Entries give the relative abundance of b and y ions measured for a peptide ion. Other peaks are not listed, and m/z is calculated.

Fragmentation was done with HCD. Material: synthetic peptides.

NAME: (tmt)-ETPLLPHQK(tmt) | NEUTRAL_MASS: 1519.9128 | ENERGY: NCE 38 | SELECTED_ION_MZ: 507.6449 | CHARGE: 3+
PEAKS
321.200 (670) y3++, 359.213 (120) b1+, 369.727 (490) y4++, 376.276 (460) y1+, 426.269 (20) y5++, 460.260 (580) b2+, 504.334 (960) y2+, 509.300 (30) b7++, 531.337 (10) y7++, 557.313 (30) b3+
573.329 (10) b8++, 641.393 (350) y3+, 670.397 (1000) b4+, 738.446 (390) y4+, 783.481 (480) b5+, 851.530 (10) y5+

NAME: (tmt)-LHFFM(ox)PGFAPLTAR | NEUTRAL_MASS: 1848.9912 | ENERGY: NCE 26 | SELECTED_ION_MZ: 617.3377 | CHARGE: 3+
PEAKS
175.119 (10) y1+, 240.660 (10) b2++, 279.174 (50) y5++, 314.194 (140) b3++, 314.692 (50) y6++, 343.254 (10) b1+, 347.204 (10) y3+, 387.729 (330) b4++, 388.227 (130) y7++, 460.288 (10) y4+
461.246 (1000) b5++, 465.264 (350) y9++, 480.313 (130) b2+, 509.773 (10) b6++, 538.283 (170) b7++, 538.781 (190) y10++, 557.341 (300) y5+, 611.818 (100) b8++, 612.316 (80) y11++, 627.382 (120) b3+
628.378 (210) y6+, 647.336 (100) b9++, 774.450 (130) b4+, 775.446 (180) y7+, 832.468 (100) y8+, 921.485 (180) b5+, 929.520 (660) y9+, 1076.556 (30) y10+

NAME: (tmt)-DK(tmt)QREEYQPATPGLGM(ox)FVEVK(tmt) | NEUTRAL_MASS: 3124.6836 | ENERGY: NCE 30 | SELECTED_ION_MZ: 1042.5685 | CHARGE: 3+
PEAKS
345.197 (231) b1+, 376.276 (769) y1+, 475.344 (461) y2+, 558.332 (154) b5++, 604.387 (461) y3+, 622.854 (308) b6++, 661.373 (539) y10++, 703.455 (308) y4+, 704.385 (77) b7++, 711.897 (77) y11++
768.415 (846) b8++, 816.941 (154) b9++, 850.524 (231) y5+, 852.459 (539) b10++, 902.983 (1000) b11++, 980.020 (231) b13++, 1036.562 (461) b14++, 1054.580 (154) y7+, 1065.073 (154) b15++, 1321.739 (231) y10+
1535.822 (231) b8+, 1804.959 (77) b11+

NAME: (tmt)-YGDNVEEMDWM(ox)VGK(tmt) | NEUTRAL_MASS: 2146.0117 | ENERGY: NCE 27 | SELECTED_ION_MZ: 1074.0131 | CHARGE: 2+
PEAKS
376.276 (200) y1+, 393.234 (240) b1+, 433.297 (540) y2+, 450.255 (60) b2+, 532.366 (250) y3+, 565.282 (1000) b3+, 679.325 (110) b4+, 778.393 (190) b5+, 865.480 (450) y5+, 907.436 (220) b6+
980.507 (60) y6+, 1036.479 (190) b7+, 1111.548 (90) y7+, 1167.519 (100) b8+, 1240.590 (60) y8+, 1282.546 (450) b9+, 1369.633 (40) y9+, 1468.625 (60) b10+, 1582.744 (90) y11+, 1615.661 (30) b11+

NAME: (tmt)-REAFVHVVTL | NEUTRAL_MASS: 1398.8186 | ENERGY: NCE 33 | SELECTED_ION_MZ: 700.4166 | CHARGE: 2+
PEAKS
233.150 (40) y2+, 416.748 (30) b5++, 485.277 (1000) b6++, 534.811 (810) b7++, 568.345 (20) y5+, 584.345 (500) b8++, 634.869 (140) b9++, 733.419 (20) b4+, 832.488 (90) b5+, 969.547 (50) b6+
1068.615 (20) b7+

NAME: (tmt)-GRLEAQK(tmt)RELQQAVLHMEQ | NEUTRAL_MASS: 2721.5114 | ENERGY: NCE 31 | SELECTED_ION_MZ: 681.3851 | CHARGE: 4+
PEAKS
147.076 (340) y1+, 276.119 (60) y2+, 407.159 (70) y3+, 509.644 (30) b9+++, 544.218 (60) y4+, 632.711 (40) b12+++, 656.390 (150) b13+++, 685.419 (40) b4+, 689.413 (460) b14+++, 727.107 (1000) b15+++
772.794 (520) b16+++, 816.474 (120) b17+++, 859.488 (100) b18+++, 1033.615 (60) b14++, 1090.157 (120) b15++

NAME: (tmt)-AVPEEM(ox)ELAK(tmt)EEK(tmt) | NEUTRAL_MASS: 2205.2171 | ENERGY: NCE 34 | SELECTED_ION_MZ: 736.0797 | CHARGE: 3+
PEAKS
301.207 (1000) b1+, 376.276 (170) y1+, 400.276 (770) b2+, 496.313 (50) y4++, 497.328 (20) b3+, 505.318 (140) y2+, 531.832 (70) y5++, 588.374 (90) y6++, 626.371 (110) b4+, 634.361 (160) y3+
652.895 (70) y7++, 755.414 (130) b5+, 903.982 (50) y11++, 991.619 (70) y4+, 1031.492 (10) b7+, 1062.656 (90) y5+, 1175.740 (30) y6+, 1304.783 (20) y7+, 1830.956 (30) b12+

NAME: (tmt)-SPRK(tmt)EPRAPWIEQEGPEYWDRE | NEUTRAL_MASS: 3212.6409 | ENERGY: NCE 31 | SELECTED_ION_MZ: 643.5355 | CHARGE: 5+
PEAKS
304.162 (406) y2+, 317.202 (54) b1+, 352.890 (108) b5+++, 419.188 (351) y3+, 497.717 (270) y7++, 528.832 (270) b5++, 555.331 (297) b10+++, 593.026 (189) b11+++, 605.268 (784) y4+, 636.040 (838) b12+++
678.727 (784) b13+++, 721.741 (487) b14+++, 740.748 (1000) b15+++, 768.331 (838) y5+, 816.113 (135) b17+++, 889.036 (108) b11++, 897.374 (378) y6+, 953.557 (189) b12++, 994.427 (216) y7+, 1051.448 (135) y8+

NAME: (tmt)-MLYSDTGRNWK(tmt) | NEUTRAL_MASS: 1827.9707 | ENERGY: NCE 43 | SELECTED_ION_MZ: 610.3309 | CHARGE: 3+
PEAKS
361.211 (860) b1+, 376.276 (1000) y1+, 416.753 (20) y4++, 445.264 (60) y5++, 474.295 (650) b2+, 495.788 (610) y6++, 562.355 (320) y2+, 577.297 (50) b8++, 634.319 (40) b9++, 637.358 (240) b3+
676.398 (210) y3+, 678.349 (30) y9++, 724.390 (110) b4+, 734.891 (40) y10++, 839.417 (360) b5+, 940.465 (30) b6+, 990.568 (40) y6+, 997.486 (30) b7+